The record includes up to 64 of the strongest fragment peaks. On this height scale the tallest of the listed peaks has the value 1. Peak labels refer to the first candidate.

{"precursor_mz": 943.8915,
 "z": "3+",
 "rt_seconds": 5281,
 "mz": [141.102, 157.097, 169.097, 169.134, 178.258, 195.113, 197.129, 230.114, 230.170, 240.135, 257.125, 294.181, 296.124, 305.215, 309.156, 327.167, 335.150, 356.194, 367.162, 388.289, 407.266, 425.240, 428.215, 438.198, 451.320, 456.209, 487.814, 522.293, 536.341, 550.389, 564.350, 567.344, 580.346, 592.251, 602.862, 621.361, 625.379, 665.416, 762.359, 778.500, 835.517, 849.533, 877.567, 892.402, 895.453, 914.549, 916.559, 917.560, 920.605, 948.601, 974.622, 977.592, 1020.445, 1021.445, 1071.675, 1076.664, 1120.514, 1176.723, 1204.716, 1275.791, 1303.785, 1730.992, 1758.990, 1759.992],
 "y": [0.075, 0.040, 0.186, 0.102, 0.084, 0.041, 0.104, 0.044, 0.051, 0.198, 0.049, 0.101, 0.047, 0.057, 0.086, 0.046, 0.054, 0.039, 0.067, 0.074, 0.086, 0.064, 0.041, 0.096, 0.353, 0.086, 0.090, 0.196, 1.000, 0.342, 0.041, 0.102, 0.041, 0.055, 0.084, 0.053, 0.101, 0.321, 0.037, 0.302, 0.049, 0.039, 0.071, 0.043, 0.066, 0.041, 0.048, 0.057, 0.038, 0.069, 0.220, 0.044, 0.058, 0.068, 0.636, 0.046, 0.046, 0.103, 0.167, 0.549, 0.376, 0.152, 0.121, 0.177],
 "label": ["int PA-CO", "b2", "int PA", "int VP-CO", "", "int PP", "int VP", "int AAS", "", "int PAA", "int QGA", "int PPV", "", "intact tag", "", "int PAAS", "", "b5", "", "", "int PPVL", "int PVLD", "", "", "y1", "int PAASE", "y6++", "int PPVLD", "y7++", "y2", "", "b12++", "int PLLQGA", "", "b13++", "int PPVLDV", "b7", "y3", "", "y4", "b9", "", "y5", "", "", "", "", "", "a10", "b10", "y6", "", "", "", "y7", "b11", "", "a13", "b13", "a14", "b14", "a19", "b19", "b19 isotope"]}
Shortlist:
* GVAGALRPLLQGAVPAASEPPVLDVK[TMTpro] (near certain, 99%)
PTMs: a TMTpro tag on K26
Theoretical neutral mass: 2828.6449 Da
Backbone bonds with an ion: 16 of 25
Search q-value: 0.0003
Taxon: Mus musculus
Residues whose order the peaks leave open: G1-V2, A3-A5, L6-R7, P8-L9, P15-E19

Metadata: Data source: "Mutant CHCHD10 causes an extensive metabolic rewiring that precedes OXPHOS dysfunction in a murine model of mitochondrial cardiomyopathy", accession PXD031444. Taxon: Mus musculus. Recorded for this sample: material: heart. Protease for the digest: trypsin. Data were collected with HCD fragmentation on Orbitrap Fusion Lumos.